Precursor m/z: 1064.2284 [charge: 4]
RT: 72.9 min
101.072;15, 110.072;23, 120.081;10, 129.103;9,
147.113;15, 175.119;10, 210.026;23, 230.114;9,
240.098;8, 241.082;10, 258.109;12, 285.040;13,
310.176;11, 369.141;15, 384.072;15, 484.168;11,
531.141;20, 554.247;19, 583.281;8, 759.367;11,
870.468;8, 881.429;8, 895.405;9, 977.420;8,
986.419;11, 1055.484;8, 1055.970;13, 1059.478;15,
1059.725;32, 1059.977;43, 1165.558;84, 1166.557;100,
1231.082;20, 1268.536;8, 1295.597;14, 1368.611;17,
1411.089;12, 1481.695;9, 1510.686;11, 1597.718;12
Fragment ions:
m/z 147.113: y1
m/z 1165.558: y10
m/z 583.281: y10^2+
m/z 258.109: b2
m/z 129.103: y1-H2O
m/z 240.098: b2-H2O
m/z 241.082: b2-NH3
m/z 369.141: b3-NH3
m/z 484.168: b4-NH3
m/z 1411.089: b26-NH3^2+
m/z 101.072: a1
m/z 230.114: a2
m/z 1059.478: precursor-H2O^4+
m/z 1059.725: precursor-NH3^4+
m/z 110.072: H immonium
m/z 120.081: F immonium
m/z 1059.977: precursor-NH3^4+ isotope
m/z 1166.557: y10 isotope
Call: QEQDEDGTEEDNSRVEPVGHADTGLEHIPNFSLDDMVK as its M+1 isotope
Est. probability: 60%
Alternative assignments: -

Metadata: Species: Homo sapiens. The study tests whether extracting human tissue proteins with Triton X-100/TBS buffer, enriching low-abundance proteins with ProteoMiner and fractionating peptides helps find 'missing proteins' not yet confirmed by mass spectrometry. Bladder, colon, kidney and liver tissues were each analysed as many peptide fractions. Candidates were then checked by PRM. Sample details: material: kidney tissue; method: LC-MS/MS, Q Exactive HF. Enzymatic digestion was performed using trypsin. Fragmentation mode: HCD.